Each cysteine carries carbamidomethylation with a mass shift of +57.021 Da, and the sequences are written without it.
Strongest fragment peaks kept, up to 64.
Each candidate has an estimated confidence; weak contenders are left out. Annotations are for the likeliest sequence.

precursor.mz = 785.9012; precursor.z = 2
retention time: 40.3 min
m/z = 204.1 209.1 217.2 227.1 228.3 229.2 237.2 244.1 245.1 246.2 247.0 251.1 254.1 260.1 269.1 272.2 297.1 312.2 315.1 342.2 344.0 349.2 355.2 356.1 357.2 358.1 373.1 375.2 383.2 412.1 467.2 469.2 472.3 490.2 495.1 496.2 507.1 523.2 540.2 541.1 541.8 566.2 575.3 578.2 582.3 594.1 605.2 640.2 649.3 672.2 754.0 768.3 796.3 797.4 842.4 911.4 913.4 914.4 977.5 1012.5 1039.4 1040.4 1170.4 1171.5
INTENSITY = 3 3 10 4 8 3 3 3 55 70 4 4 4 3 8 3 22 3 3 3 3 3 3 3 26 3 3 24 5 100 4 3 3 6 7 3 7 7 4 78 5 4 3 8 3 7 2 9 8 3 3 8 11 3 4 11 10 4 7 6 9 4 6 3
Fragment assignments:
- 605.2: y(5)
- 977.5: y(9)
- 245.1: b(2)
- 495.1: b(4)
- 594.1: b(5)
- 490.2: y(4)-H2O
- 227.1: b(2)-H2O
- 217.2: a(2)
- 467.2: a(4)
- 566.2: a(5)
- 496.2: b(4) M+1
Candidate peptides:
1) MLLHVAAVMPEGM[+15.9949]R, 45%
2) MLLHVAAVM[+15.9949]PEGMR, 40%
Precursor neutral mass: 1569.788 Da

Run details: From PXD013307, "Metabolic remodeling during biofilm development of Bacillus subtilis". Sample organism: Bacillus subtilis subsp. subtilis NCIB 3610 = ATCC 6051 = DSM 10. The sample: strain: NCIB 3610; material: pellicle biofilm cells; time: 28 h. The proteins were cleaved with trypsin. The peptide ions were fragmented by HCD. Fragment masses are of low resolution, good to about 0.5 m/z.